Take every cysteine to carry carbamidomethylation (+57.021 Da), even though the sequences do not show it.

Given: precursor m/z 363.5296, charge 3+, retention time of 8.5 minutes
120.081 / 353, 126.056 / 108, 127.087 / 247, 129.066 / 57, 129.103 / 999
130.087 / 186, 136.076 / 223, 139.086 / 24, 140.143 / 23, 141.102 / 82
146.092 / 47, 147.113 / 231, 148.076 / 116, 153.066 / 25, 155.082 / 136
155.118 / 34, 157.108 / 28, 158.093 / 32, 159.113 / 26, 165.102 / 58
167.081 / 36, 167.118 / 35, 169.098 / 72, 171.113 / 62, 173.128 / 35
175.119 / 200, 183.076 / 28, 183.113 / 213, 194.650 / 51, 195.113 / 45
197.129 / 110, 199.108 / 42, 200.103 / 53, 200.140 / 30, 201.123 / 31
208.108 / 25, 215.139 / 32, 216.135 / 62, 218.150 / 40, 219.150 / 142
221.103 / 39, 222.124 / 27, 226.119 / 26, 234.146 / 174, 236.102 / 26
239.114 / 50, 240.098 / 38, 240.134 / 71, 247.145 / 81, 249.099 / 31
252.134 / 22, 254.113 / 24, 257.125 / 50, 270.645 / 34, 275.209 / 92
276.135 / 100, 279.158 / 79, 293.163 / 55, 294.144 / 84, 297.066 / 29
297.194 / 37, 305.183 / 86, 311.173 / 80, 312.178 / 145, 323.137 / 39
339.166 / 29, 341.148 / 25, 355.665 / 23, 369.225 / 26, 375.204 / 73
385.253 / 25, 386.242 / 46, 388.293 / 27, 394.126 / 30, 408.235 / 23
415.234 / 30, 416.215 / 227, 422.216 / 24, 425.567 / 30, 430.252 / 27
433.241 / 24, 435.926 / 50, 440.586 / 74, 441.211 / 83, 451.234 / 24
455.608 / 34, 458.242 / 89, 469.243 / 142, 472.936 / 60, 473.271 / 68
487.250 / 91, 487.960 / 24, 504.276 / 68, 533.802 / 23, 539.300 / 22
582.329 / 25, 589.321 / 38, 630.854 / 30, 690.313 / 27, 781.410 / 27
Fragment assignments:
- 129.103: b2^2
- 175.119: y1
- 375.204: y3
- 158.093: y1-NH3
- 157.108: y1-H2O
- 385.253: b3
- 422.216: b7^2
Likeliest peptide: KKQAEEEAR
Estimated confidence: 45%
Lower-ranked matches: another sequence or form (55%)
Measured neutral mass: 1087.567 Da

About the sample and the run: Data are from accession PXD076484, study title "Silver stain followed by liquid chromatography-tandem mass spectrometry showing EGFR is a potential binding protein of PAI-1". The origin of the sample is Homo sapiens. The study sought proteins binding plasminogen activator inhibitor-1 (PAI-1, SERPINE1) in human pancreatic ductal adenocarcinoma cells. Flag-tagged PAI-1 was immunoprecipitated from Panc-1 cells, separated by gel with silver staining, and analysed by LC-MS/MS; EGFR emerged as a candidate binding partner. Sample conditions: strain: Panc-1; material: pancreatic ductal adenocarcinoma cells; treatment: pull-down with bait Flag-PAI-1; extract: anti-Flag immunoprecipitate. Proteolysis: trypsin. Instrument = Q Exactive Plus; fragmentation = HCD.